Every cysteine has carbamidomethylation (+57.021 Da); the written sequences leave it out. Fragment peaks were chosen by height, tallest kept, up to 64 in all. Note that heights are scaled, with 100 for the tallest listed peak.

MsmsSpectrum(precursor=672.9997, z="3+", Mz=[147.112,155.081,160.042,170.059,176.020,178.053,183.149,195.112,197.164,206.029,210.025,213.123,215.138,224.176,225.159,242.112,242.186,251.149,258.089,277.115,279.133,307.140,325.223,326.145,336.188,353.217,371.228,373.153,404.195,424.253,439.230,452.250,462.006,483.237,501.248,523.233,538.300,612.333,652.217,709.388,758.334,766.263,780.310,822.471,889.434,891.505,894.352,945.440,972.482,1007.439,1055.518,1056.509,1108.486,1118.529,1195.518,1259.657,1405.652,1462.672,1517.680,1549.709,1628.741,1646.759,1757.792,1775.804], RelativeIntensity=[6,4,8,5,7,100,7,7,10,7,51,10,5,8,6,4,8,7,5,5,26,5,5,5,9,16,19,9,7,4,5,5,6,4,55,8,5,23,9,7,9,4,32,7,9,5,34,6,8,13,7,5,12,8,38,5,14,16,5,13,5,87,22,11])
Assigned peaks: nothing assigned
Best hit: unidentified
Neutral mass: 2015.977 Da

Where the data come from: The sample material stems from Mus musculus. Sample details: strain: C57BL/6J; material: testis; time: 8 weeks of age; extract: calmodulin immunoprecipitation eluate. The proteins were cleaved with trypsin. Spectra were acquired on Q Exactive HF. Multiply charged fragments may be listed at their singly charged m/z, since the data were charge-deconvoluted.